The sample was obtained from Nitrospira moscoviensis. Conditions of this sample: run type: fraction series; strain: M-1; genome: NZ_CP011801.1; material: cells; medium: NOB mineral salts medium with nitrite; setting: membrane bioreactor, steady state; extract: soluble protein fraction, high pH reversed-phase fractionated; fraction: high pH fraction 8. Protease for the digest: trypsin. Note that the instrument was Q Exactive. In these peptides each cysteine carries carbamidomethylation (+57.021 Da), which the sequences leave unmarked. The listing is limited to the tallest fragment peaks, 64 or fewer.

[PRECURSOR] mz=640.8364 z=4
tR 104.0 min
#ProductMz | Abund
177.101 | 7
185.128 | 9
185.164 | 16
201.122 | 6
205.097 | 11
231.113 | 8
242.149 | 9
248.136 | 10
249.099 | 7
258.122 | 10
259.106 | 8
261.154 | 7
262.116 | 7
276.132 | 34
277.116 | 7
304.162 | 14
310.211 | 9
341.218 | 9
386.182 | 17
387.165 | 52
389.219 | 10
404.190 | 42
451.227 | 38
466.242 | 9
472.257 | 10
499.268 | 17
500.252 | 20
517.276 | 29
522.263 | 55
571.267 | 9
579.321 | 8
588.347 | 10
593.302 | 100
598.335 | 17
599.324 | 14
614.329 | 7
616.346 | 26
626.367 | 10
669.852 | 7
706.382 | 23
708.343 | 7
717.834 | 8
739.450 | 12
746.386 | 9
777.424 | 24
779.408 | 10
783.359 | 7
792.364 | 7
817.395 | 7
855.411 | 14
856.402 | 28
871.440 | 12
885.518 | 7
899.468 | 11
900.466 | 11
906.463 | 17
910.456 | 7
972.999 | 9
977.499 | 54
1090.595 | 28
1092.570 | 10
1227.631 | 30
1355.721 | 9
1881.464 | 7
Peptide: QFQLVFGGGASLQHIAEAIAAFER
Conf.: very strong, 99%
Calculated monoisotopic mass: 2559.3234 Da; Error: -2.7 ppm; Explained intensity: 78%; Bonds covered: 16 of 23; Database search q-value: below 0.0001; Species: Nitrospira moscoviensis
Peak labels:
177.101 int FG-28
185.128 int IA
201.122 int SL
205.097 int FG
242.149 int QL
248.136 a2
258.122 b2-18
259.106 b2-17
262.116 int FGG
276.132 b2
277.116 int FE
304.162 y2
341.218 int QLV
386.182 b3-18
387.165 b3-17
389.219 y7^2+
404.190 b3
451.227 y3
466.242 int SLQH
499.268 b4-18
500.252 b4-17
517.276 b4
522.263 y4
588.347 a5
593.302 y5
598.335 b5-18
599.324 b5-17
614.329 y11^2+
616.346 b5
669.852 y12-17^2+
706.382 y6
746.386 b6-17
777.424 y7
899.468 y18^2+
906.463 y8
972.999 y19^2+
977.499 y9
1090.595 y10
1227.631 y11
1355.721 y12